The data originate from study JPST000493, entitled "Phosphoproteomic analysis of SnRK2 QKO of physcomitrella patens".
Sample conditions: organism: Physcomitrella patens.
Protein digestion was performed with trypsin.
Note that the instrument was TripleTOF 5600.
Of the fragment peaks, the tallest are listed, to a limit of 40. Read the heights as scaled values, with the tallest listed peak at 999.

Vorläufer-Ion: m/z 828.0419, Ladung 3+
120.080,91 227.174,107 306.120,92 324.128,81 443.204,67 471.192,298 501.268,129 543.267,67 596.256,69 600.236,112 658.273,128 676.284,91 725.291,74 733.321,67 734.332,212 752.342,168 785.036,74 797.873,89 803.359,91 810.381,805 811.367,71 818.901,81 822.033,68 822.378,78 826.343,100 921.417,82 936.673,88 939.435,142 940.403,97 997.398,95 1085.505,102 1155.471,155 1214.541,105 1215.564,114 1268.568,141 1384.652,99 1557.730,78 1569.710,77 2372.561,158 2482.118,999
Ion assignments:
| m/z | ion |
|---|---|
| 725.29 | y4 |
| 939.44 | y6 |
| 1214.54 | y8 |
| 1384.65 | y10 |
| 324.13 | b3 |
| 471.19 | b4 |
| 826.34 | b8 |
| 940.40 | b9 |
| 997.40 | b10 |
| 1155.47 | b12 |
| 1268.57 | b13 |
| 921.42 | y6-H2O |
| 306.12 | b3-H2O |
| 443.20 | a4 |
| 822.03 | parent-H2O^3+ |
| 822.38 | parent-NH3^3+ |
| 120.08 | imm. F |
Candidate sequences:
- HADFPGSNNGTGLFQTIC[+305.0682]GLK: highly likely, 85%
Elemental formula: C105H160N30O36S2
Theoretical neutral mass: 2481.1053 Da
Backbone bonds with an ion: 10 of 20
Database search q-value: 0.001
Precursor neutral mass: 2481.104 Da
Order not shown by the fragments: H1-D3, P5-N8, F14-Q15, T16-I17, C18-K21